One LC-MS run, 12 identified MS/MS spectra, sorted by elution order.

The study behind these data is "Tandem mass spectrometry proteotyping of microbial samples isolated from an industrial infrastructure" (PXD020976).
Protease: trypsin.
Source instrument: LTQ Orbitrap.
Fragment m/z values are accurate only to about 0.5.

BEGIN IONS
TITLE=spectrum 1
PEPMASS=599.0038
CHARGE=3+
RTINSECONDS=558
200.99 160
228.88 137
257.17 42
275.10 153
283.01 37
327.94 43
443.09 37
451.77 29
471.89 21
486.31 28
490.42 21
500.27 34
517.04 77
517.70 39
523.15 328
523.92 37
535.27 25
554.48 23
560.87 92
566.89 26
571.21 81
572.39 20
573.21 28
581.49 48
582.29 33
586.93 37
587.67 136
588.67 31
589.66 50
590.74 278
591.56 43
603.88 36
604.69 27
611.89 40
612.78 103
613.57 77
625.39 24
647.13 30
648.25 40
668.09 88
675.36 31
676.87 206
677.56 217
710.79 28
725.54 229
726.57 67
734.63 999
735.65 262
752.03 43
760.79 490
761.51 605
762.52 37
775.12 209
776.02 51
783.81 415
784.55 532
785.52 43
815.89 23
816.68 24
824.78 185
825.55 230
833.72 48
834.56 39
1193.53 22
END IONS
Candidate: DLVDGAPKPVKEGVDKK (very strong, 99%)
Chemical formula: C79H135N21O26
Intensity explained: 52%
Measured neutral mass: 1793.990 Da
Peak assignments:
ion	m/z
y14++	734.63
b15++	760.79
y15++	783.81
y15+++	523.15
y14-H2O++	725.54
y15-H2O++ or y15-NH3++	775.12
y13++	676.87
b16++	824.78
a2	200.99
y2	275.10
b2	228.88
y11++	612.78
b11++ or y16+++	560.87
b7	668.09
b6	571.21
y12++	648.25
b4	443.09
y6	675.36
b12++	625.39
b6 M+1	572.39

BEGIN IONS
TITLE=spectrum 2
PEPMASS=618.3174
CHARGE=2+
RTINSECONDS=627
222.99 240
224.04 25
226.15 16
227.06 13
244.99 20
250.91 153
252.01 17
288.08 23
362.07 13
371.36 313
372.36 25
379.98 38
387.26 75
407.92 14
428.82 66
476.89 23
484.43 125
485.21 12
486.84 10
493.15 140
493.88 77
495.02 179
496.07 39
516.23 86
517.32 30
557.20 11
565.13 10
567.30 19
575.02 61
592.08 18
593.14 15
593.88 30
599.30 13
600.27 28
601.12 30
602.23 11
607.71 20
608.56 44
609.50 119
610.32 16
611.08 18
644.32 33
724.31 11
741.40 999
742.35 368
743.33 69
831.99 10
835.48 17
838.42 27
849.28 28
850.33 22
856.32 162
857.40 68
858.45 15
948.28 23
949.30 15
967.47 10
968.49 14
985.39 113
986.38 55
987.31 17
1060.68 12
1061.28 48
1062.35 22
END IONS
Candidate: SYEDPKEVIR (very strong, 99%)
Chemical formula: C54H86N14O19
Intensity explained: 82%
Measured neutral mass: 1234.620 Da
Peak assignments:
ion	m/z
y6	741.40
y6 M+1	742.35
y6++	371.36
a2	222.99
b4	495.02
y7	856.32
b2	250.91
y8++	493.15
y8-H2O++	484.43
p-H2O++	609.50
y8	985.39
y4	516.23
y3	387.26
y7 M+1	857.40
y7++	428.82
y8 M+1	986.38
b9	1061.28
b4 M+1	496.07
b3	379.98
y5	644.32
y4 M+1	517.32
b7	849.28
y7-H2O	838.42
b4-H2O	476.89
b8	948.28
y2	288.08
b9 M+1	1062.35
b8 M+1	949.30

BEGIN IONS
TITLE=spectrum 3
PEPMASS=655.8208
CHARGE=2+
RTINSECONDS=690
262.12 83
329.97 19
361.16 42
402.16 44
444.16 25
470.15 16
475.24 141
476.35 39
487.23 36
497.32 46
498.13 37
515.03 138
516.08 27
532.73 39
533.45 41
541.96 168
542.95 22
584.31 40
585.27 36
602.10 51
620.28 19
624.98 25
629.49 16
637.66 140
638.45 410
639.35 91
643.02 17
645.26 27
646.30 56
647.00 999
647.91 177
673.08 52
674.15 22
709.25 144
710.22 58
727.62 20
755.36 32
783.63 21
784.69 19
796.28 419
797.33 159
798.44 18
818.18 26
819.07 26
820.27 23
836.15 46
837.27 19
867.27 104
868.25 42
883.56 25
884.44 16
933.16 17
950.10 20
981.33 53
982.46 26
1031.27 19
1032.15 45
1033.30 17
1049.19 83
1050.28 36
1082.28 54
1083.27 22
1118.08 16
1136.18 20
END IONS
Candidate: IDTNASAYNVSR (very strong, 99%)
Chemical formula: C54H87N17O21
Intensity explained: 76%
Measured neutral mass: 1309.627 Da
Peak assignments:
ion	m/z
p-H2O++	647.00
y7	796.28
y5	638.45
y10++	541.96
y7 M+1	797.33
y6	709.25
y4	475.24
b5	515.03
y8	867.27
y5 M+1	639.35
b10	1049.19
y2	262.12
y6 M+1	710.22
y10	1082.28
y9	981.33
b7	673.08
b6	602.10
b8	836.15
y8 M+1	868.25
y3	361.16
y4 M+1	476.35
b10 M+1	1050.28
a5	487.23
b5 M+1	516.08
a7	645.26
b8-H2O	818.18
y9 M+1	982.46
b4	444.16
b7 M+1	674.15
y10 M+1	1083.27
b8 M+1	837.27

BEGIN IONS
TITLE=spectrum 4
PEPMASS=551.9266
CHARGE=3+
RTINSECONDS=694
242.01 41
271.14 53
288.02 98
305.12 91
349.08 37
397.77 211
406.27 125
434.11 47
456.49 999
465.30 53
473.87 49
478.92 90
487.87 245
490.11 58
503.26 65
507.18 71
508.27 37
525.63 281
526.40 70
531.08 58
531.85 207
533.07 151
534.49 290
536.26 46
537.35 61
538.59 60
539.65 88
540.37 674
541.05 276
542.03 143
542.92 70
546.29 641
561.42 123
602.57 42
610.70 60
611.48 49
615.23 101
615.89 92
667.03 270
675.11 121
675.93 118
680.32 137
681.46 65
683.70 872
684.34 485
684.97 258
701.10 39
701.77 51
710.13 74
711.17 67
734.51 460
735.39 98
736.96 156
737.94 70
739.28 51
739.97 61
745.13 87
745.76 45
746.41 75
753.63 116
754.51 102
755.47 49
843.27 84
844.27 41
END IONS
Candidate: WTHDRDYFVESAK (very strong, 99%)
Chemical formula: C75H104N20O23
Intensity explained: 49%
Measured neutral mass: 1652.758 Da
Peak assignments:
ion	m/z
y11+++	456.49
y11++	683.70
b4	540.37
p-H2O+++	546.29
y12++	734.51
b7++	487.87
y6	680.32
b6++	406.27
b8++	561.42
y10++	615.23
b2	288.02
y3	305.12
y7	843.27
y6 M+1	681.46
b9++	610.70
y4	434.11
y7 M+1	844.27

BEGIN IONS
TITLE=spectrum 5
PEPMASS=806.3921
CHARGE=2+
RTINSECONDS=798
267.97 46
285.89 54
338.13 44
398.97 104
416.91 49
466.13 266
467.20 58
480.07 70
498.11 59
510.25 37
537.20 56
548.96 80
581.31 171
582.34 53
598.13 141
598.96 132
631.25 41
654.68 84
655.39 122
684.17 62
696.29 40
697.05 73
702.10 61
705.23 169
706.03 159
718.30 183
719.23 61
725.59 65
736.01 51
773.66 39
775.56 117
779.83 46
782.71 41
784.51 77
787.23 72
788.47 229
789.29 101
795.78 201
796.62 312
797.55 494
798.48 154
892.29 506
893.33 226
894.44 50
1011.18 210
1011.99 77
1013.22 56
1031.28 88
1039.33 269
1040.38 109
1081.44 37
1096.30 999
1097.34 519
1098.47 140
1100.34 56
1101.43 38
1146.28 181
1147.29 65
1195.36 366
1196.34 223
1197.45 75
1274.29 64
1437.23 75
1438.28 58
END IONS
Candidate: TTTIVGFSSHDQYR (very strong, 99%)
Chemical formula: C70H106N20O24
Intensity explained: 62%
Measured neutral mass: 1610.770 Da
Peak assignments:
ion	m/z
y9	1096.30
y9 M+1	1097.34
y7	892.29
p-H2O++	797.55
y10	1195.36
y8	1039.33
y3	466.13
y7 M+1	893.33
y10 M+1	1196.34
y5	718.30
b11	1146.28
y4	581.31
y12++	705.23
y10++	598.13
y8 M+1	1040.38
b4-H2O	398.97
b10	1031.28
y11++	654.68
y6-H2O	787.23
b11 M+1	1147.29
y5 M+1	719.23
b5-H2O	498.11
y3 M+1	467.20
b3-H2O	285.89
y4 M+1	582.34
y2	338.13

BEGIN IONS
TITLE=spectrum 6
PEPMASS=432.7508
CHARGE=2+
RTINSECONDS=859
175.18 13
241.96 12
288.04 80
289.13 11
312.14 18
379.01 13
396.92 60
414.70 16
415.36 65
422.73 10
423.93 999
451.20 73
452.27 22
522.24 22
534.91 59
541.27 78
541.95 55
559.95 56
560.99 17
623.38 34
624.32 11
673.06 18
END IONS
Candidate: QLTAYLR (very strong, 99%)
Chemical formula: C39H65N11O11
Intensity explained: 71%
Measured neutral mass: 863.487 Da
Peak assignments:
ion	m/z
p-H2O++	423.93
y2	288.04
y3	451.20
y5	623.38
y3 M+1	452.27
y4	522.24
y5 M+1	624.32

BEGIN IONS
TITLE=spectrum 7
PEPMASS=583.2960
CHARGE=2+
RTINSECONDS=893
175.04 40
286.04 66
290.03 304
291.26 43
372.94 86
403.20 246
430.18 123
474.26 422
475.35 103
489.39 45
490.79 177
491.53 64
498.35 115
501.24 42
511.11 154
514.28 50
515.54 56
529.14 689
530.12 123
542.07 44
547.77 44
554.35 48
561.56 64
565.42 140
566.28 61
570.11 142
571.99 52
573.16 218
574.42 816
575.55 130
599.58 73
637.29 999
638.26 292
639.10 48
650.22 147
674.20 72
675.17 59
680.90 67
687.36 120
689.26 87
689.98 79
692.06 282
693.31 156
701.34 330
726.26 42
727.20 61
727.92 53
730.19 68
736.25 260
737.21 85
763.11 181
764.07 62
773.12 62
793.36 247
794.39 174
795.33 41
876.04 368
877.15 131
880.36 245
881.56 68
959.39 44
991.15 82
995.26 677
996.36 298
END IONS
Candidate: AVDSGVYALDR (very strong, 99%)
Chemical formula: C50H80N14O18
Intensity explained: 71%
Measured neutral mass: 1164.577 Da
Peak assignments:
ion	m/z
y5	637.29
p-H2O++	574.42
b6	529.14
y9	995.26
y4	474.26
b9	876.04
y2	290.03
y9 M+1	996.36
y5 M+1	638.26
b7	692.06
y6	736.25
y7	793.36
y3	403.20
y8	880.36
b8	763.11
b6-H2O	511.11
b9 M+1	877.15
b6 M+1	530.12
b5	430.18
y9++	498.35
y4 M+1	475.35
b4	372.94
y6 M+1	737.21
b10	991.15
b7-H2O	674.20
b3	286.04
b8 M+1	764.07
y10++	547.77
a6	501.24
y1	175.04

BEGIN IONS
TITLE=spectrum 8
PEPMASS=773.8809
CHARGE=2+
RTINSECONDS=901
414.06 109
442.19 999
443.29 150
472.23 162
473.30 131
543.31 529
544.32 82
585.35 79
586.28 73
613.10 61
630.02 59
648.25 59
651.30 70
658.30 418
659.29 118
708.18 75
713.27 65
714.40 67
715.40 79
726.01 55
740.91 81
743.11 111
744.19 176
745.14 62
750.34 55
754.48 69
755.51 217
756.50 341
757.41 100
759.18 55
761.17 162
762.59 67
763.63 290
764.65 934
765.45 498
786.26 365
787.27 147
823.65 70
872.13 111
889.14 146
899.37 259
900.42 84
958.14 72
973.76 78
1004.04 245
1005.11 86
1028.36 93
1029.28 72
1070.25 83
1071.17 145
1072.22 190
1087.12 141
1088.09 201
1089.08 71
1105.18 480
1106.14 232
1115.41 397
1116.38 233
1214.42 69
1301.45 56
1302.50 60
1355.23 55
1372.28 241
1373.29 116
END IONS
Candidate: MNSVSELQDTPAVR (very strong, 99%)
Chemical formula: C63H107N19O24S
Intensity explained: 67%
Measured neutral mass: 1545.747 Da
Peak assignments:
ion	m/z
y4	442.19
p-H2O++	764.65
y5	543.31
b10	1105.18
y6	658.30
y10	1115.41
y7	786.26
y8	899.37
b9	1004.04
b13	1372.28
y10 M+1	1116.38
b10 M+1	1106.14
b7-NH3	744.19
b7	761.17
y4 M+1	443.29
y7 M+1	787.27
b8	889.14
y6 M+1	659.29
b13 M+1	1373.29
b8-NH3	872.13
b7-H2O	743.11
b4-H2O	414.06
y9	1028.36
b9 M+1	1005.11
y8 M+1	900.42
y5 M+1	544.32
y13++	708.18
y9 M+1	1029.28
y12++	651.30
y11	1214.42
b7-NH3 M+1	745.14
b6	648.25
b6-H2O	630.02
y12	1301.45

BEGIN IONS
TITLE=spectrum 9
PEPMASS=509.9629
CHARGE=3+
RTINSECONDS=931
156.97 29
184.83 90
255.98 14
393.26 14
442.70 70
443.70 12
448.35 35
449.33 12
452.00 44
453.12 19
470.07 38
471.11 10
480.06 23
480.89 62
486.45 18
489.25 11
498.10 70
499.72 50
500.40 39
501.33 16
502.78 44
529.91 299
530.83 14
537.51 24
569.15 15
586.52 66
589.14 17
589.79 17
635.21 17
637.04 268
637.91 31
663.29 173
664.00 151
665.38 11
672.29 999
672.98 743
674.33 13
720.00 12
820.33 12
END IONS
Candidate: ALATIPSREELLSK (strong, 90%)
Chemical formula: C67H118N18O22
Intensity explained: 59%
Measured neutral mass: 1526.867 Da
Peak assignments:
ion	m/z
y12++	672.29
y9++	529.91
y11++	637.04
y12-H2O++	663.29
y12-NH3++	664.00
b2	184.83
y10++	586.52
b5-H2O	452.00
a2	156.97

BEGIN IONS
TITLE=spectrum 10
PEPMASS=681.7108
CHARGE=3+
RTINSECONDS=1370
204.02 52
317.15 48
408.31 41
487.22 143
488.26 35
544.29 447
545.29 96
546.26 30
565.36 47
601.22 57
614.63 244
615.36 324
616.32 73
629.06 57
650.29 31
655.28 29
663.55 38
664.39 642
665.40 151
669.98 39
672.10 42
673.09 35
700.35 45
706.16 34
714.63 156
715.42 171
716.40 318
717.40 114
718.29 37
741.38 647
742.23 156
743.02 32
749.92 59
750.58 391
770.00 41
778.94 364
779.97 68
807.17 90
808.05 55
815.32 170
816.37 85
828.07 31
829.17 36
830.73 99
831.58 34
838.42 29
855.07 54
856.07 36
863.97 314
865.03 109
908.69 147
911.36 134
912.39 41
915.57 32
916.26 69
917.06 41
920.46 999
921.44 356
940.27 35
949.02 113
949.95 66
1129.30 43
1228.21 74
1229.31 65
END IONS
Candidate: AMLEALAKGDEVVTAGGILGK (very strong, 99%)
Chemical formula: C89H155N23O29S
Intensity explained: 71%
Measured neutral mass: 2042.111 Da
Peak assignments:
ion	m/z
b19++	920.46
b15-H2O++	741.38
b13++	664.39
y6	544.29
b15++	750.58
b16++	778.94
y7	615.36
y8	716.40
b18++	863.97
y19+++ or b12++	614.63
y9	815.32
b14++	714.63
y5	487.22
b19-H2O++	911.36
y8 M+1	717.40
b20++	949.02
y6 M+1	545.29
b17++	807.17
y9 M+1	816.37
y7 M+1	616.32
y2	204.02
y3	317.15
b11++	565.36
b7	700.35
y9++	408.31
y5 M+1	488.26
b13-H2O++	655.28

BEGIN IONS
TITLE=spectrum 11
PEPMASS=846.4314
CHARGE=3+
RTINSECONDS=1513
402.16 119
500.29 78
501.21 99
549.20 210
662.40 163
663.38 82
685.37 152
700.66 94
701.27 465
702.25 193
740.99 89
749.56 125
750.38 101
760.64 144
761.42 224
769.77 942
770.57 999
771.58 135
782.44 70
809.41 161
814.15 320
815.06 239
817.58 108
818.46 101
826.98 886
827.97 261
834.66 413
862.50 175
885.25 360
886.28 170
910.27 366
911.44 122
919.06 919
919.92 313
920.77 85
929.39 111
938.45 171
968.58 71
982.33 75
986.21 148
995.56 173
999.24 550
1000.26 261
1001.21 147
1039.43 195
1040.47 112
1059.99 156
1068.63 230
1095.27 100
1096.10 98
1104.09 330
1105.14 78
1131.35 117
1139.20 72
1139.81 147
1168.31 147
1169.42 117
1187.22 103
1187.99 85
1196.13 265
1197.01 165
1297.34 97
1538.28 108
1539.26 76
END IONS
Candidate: AEKDASVLANPGSEEETFLFAAIK (very strong, 99%)
Chemical formula: C113H177N27O39
Intensity explained: 64%
Measured neutral mass: 2536.272 Da
Peak assignments:
ion	m/z
y14++	769.77
y17++	919.06
y15++	826.98
b10	999.24
b7	701.27
y8	910.27
b9	885.25
b21++	1104.09
b8 or b16++	814.15
b23++	1196.13
b10 M+1	1000.26
b20++	1068.63
y5	549.20
y9	1039.43
b7 M+1	702.25
y16++	862.50
b18++	938.45
b9 M+1	886.28
y6	662.40
y7	809.41
b14++	685.37
y10	1168.31
b22++	1139.81
b15++	749.56
y8 M+1	911.44
y4	402.16
y10 M+1	1169.42
y9 M+1	1040.47
b18-H2O++	929.39
y11	1297.34
y6 M+1	663.38
b10++	500.29
b10-NH3	982.33
y18++	968.58

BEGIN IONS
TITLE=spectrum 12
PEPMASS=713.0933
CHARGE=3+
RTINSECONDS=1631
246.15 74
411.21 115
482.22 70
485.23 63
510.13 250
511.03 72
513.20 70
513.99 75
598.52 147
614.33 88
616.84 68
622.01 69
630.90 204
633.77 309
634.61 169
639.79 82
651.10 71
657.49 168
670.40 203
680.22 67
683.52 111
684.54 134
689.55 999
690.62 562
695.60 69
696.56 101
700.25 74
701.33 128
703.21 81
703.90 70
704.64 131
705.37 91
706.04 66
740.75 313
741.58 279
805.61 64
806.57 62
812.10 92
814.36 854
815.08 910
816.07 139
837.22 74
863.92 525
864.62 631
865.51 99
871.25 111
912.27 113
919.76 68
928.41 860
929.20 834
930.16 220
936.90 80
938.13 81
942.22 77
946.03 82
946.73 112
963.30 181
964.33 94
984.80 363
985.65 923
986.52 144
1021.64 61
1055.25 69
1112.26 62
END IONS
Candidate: APIEVFTLAIGNIKPVVEVK (very strong, 99%)
Chemical formula: C101H169N23O27
Intensity explained: 40%
Measured neutral mass: 2136.258 Da
Peak assignments:
ion	m/z
y19+++	689.55
y17++	928.41
y15++	814.36
y16++	863.92
y18++	984.80
y14++	740.75
y12++	633.77
b5	510.13
y6	670.40
b6	657.49
y11++	598.52
b4	411.21
b18++	946.73
b12++	614.33
y2	246.15
b5 M+1	511.03
y15-H2O++	805.61